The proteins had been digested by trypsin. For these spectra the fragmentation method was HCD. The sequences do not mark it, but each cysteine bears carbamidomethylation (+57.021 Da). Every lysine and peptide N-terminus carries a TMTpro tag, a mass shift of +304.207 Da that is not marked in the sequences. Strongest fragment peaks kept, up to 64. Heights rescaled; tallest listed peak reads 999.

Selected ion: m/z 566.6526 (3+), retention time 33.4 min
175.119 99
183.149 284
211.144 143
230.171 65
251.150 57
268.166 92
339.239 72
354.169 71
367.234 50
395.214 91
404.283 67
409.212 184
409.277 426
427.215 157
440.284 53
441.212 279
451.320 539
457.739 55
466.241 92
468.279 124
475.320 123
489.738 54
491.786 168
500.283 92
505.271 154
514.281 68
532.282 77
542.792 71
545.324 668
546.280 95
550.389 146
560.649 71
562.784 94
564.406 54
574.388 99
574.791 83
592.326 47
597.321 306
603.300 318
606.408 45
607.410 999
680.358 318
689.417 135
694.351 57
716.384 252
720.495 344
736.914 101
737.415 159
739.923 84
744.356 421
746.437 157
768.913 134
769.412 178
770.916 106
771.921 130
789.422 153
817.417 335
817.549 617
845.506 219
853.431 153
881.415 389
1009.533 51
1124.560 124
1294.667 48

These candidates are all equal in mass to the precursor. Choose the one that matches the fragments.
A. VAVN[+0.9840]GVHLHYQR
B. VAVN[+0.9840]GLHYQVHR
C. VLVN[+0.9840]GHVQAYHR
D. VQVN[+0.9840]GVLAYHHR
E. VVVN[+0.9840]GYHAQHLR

Candidate A.

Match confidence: secure
Marked peaks:
175.119 → y1
466.241 → y3
603.300 → y4
716.384 → y5
1009.533 → y8
505.271 → y8++
1124.560 → y9
562.784 → y9++
1294.667 → y11
404.283 → b1
475.320 → b2
574.388 → b3
689.417 → b4
746.437 → b5
845.506 → b6
491.786 → b7++
560.649 → precursor-H2O+++